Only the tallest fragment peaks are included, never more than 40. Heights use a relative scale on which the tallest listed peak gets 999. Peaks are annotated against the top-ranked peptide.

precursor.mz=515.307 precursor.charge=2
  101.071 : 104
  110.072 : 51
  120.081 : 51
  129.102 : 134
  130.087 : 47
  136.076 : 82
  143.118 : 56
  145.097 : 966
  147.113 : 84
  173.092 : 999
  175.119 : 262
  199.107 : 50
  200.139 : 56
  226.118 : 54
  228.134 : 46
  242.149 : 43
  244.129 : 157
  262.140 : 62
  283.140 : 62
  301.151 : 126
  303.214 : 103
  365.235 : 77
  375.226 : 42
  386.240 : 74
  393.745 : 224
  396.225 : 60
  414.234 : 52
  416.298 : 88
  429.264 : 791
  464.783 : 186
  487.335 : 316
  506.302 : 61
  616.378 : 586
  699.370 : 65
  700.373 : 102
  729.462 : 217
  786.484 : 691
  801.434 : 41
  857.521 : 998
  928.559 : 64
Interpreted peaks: {"y1": 175.119, "y2": 303.214, "y3": 416.298, "y4": 487.335, "y5": 616.378, "y6": 729.462, "y6++": 365.235, "y7": 786.484, "y7++": 393.745, "y8": 857.521, "y8++": 429.264, "y9": 928.559, "y9++": 464.783, "b2": 173.092, "b3": 244.129, "b4": 301.151, "b5": 414.234, "b3-H2O": 226.118, "b4-H2O": 283.140, "b5-H2O": 396.225, "a2": 145.097, "a5": 386.240, "p-H2O++": 506.302, "internal-AGL": 242.149}
Ranked matches:
#1 TAAGLEAIKR (confidence 99%)
Matched intensity: 87% | Backbone bonds with an ion: 9 of 9 | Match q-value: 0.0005 | Protein's organism: Burkholderia thailandensis | Measured neutral mass: 1028.599 Da

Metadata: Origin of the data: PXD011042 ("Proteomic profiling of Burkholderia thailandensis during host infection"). Organisms in this study: Homo sapiens and Burkholderia thailandensis. Click reaction with biotin-alkyne and streptavidin enrichment; short SDS-PAGE lane cut into 10 bands, in-gel trypsin digestion; nanoLC C18 coupled to Q Exactive, data-dependent top-15, label-free spectral counting. Sample details: extract: total lysate (input); fraction: gel band 9. Digestion enzyme: trypsin. Measured on Q Exactive.